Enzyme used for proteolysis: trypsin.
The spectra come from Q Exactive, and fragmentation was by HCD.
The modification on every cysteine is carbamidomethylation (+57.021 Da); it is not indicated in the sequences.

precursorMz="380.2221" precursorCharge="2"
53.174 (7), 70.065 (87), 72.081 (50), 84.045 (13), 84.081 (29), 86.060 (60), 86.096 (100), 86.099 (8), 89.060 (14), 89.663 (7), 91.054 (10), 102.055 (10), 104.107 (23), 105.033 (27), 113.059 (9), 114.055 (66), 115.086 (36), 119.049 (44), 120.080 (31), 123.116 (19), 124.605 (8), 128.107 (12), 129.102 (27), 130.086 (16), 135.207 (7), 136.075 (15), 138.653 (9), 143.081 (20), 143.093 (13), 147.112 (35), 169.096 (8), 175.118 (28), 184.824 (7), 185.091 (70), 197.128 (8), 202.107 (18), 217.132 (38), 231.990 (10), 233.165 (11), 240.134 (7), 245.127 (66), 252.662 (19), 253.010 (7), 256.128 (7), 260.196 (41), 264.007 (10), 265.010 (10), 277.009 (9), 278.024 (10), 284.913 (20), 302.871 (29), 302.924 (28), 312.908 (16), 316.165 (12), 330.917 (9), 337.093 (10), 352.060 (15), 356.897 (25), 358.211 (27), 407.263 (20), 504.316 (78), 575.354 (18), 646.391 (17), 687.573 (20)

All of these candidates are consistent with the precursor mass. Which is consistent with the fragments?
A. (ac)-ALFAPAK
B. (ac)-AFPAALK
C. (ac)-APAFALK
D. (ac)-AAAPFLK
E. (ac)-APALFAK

Select D ((ac)-AAAPFLK). Looking at matched b and y ions, we get 3 for A, 4 for B, 4 for C, 10 for D and 3 for E.

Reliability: 0.99
Annotated peaks:
| m/z | ion |
|---|---|
| 70.065 | imm. P |
| 84.081 | imm. K-NH3 |
| 86.060 | a1 |
| 86.096 | imm. L/I |
| 114.055 | b1 |
| 115.086 | internal AA-CO |
| 120.080 | imm. F |
| 129.102 | y1-H2O |
| 130.086 | y1-NH3 |
| 143.081 | internal AA |
| 147.112 | y1 |
| 169.096 | internal AP |
| 185.091 | b2 |
| 217.132 | internal PF-CO |
| 240.134 | internal AAP |
| 245.127 | internal PF |
| 252.662 | y4++ |
| 256.128 | b3 |
| 260.196 | y2 |
| 316.165 | internal APF |
| 358.211 | internal PFL |
| 407.263 | y3 |
| 504.316 | y4 |
| 575.354 | y5 |
| 646.391 | y6 |